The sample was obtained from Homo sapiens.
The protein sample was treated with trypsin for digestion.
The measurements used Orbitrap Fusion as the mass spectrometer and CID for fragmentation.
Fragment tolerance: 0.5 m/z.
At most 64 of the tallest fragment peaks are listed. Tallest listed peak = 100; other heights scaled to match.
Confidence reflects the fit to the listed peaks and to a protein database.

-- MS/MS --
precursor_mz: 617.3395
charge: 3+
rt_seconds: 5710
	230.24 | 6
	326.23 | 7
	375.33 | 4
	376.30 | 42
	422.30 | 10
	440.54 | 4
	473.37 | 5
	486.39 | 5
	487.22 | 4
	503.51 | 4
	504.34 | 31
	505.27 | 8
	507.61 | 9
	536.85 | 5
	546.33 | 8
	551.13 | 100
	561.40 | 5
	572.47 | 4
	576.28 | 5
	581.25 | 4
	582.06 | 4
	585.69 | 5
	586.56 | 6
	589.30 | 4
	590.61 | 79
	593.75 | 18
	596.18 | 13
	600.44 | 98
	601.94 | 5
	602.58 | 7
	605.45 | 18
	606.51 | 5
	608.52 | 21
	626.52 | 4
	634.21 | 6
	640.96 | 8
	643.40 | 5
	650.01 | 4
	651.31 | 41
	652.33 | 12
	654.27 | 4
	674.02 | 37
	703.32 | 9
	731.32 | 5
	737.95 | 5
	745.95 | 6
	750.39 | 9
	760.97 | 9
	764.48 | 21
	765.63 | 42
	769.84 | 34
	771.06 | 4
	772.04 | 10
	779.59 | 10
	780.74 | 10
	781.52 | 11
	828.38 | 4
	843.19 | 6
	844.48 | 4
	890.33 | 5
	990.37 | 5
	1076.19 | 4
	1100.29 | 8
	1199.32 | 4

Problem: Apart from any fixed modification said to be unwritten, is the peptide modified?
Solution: Yes, the peptide is modified: a TMT 6/10/11-plex tag on the N-terminus and a TMT 6/10/11-plex tag on K12.

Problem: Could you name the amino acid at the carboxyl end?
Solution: It is lysine (K).

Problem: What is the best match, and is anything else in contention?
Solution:
1) [TMT6plex]-GNLEEAQEVFQK[TMT6plex] - 0.99

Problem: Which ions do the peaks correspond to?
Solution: 326.23: y3++, 376.30: y1, 422.30: b6++, 504.34: y2 or y6++, 551.13: b8++, 600.44: b9++, 643.40: b4, 651.31: y3, 652.33: y3 isotope, 674.02: b10++, 737.95: b11++, 750.39: y4